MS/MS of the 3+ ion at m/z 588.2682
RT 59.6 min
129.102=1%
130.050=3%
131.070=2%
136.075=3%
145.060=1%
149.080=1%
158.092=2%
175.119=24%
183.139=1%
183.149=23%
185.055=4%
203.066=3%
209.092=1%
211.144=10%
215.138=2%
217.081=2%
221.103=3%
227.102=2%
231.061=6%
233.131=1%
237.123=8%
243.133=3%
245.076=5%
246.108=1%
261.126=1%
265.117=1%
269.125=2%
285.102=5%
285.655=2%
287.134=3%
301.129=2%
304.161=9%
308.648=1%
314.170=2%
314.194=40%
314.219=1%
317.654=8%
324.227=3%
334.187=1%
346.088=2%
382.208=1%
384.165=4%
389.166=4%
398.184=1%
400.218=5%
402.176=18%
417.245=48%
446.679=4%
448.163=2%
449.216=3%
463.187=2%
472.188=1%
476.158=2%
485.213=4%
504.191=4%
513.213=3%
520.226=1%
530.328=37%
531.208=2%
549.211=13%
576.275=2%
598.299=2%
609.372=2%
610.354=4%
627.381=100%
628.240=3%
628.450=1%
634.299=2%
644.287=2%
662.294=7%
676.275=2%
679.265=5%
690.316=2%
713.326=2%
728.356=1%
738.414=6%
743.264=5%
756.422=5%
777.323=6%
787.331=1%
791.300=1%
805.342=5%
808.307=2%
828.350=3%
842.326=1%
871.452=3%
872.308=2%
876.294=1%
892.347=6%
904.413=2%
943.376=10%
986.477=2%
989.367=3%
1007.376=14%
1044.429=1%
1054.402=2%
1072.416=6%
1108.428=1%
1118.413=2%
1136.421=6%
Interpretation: TYHM[Oxidation]IDDDEPILER (confidence 0.99)
Elemental formula: C75H115N19O28S
Calculated mass: 1761.7880 Da
Error: -2.9 ppm
Explained intensity: 85%
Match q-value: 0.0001
Neutral mass: 1761.783 Da
Order not fixed by the main ion series: T1-Y2
Explained peaks: imm(Y) = 136.08, y1-NH3 = 158.09, y1 = 175.12, internal PI-CO = 183.15, internal DD-CO = 203.07, internal EP-H2O = 209.09, internal PI = 211.14, internal LE-CO = 215.14, internal DE-CO = 217.08, internal EP = 227.10, internal DD = 231.06, internal M[Oxidation]I-CO = 233.13, a2 = 237.12, internal LE = 243.13, internal DE = 245.08, internal M[Oxidation]I = 261.13, b2 = 265.12, internal HM[Oxidation] = 285.10, y2-NH3 = 287.13, internal YH = 301.13, y2 = 304.16, y5 2+ = 314.19, internal PIL = 324.23, internal DDD = 346.09, b3-H2O = 384.17, b6 2+ = 389.17, internal HM[Oxidation]I = 398.18, y3-NH3 = 400.22, b3 = 402.18, y3 = 417.25, b7 2+ = 446.68, internal YHM[Oxidation] = 448.16, b4-CH4SO = 485.21, b8 2+ = 504.19, internal HM[Oxidation]ID = 513.21, y4 = 530.33, b4 = 549.21, b5-CH4SO = 598.30, y5-H2O = 609.37, y5-NH3 = 610.35, y5 = 627.38, a5 = 634.30, b5-H2O = 644.29, b5 = 662.29, b6-CH4SO = 713.33, y6-H2O = 738.41, y6 = 756.42, b6 = 777.32, b7-CH4SO = 828.35, y7 = 871.45, b7 = 892.35, b8-CH4SO = 943.38, y8 = 986.48, b8-H2O = 989.37, b8 = 1007.38, b9-CH4SO = 1072.42, a9 = 1108.43, b9-H2O = 1118.41, b9 = 1136.42

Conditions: Taxon: Marchantia polymorpha. Proteins were subjected to digestion with trypsin. Instrument used: Orbitrap Exploris 480. Fragmentation used: HCD.